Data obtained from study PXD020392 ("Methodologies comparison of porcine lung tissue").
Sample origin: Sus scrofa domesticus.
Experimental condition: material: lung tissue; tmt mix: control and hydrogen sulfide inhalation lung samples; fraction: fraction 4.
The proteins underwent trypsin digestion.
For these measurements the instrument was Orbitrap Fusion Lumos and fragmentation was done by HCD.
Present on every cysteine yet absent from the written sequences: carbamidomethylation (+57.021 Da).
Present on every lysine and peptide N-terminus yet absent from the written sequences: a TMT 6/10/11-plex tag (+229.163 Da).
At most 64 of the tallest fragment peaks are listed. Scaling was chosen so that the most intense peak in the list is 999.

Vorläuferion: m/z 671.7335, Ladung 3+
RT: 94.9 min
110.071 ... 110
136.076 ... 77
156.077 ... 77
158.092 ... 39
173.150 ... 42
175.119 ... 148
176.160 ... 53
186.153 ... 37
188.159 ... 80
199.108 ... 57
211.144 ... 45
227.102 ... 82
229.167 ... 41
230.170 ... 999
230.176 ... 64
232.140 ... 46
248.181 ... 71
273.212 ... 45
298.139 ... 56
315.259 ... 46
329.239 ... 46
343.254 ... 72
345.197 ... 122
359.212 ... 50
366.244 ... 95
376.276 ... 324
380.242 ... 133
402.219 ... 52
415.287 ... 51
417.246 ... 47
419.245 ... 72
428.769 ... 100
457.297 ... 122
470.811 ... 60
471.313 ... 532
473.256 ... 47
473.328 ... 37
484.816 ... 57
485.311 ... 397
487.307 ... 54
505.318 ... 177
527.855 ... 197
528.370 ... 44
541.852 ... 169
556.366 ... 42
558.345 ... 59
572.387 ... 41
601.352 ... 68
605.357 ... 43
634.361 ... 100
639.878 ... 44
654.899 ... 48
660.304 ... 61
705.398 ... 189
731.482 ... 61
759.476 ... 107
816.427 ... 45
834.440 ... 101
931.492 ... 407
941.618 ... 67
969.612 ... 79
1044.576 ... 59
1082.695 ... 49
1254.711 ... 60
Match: DGKPLLPEAEEK
Match probability: 0.99
Alternatives: n/a
Formula: C82[13C]12H156N17[15N]3O27
Calculated mass: 2012.1762 Da
Bond coverage: 11 of 11
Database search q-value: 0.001
Residues whose order the peaks leave open: none
Peak annotations: 199.11 internal PE-CO | 211.14 internal PL | 227.10 internal PE | 230.17 cleaved tag | 298.14 internal PEA | 345.20 b1 | 376.28 y1 | 380.24 b3(2+) | 402.22 b2 | 415.29 internal GK | 428.77 b4(2+) | 485.31 b5(2+) | 487.31 y2-H2O | 505.32 y2 | 541.85 b6(2+) | 634.36 y3 | 654.90 b8(2+) | 705.40 y4 | 731.48 a3 | 759.48 b3 | 816.43 y5-H2O | 834.44 y5 | 931.49 y6 | 941.62 a5 | 969.61 b5 | 1044.58 y7 | 1082.70 b6 | 1254.71 y9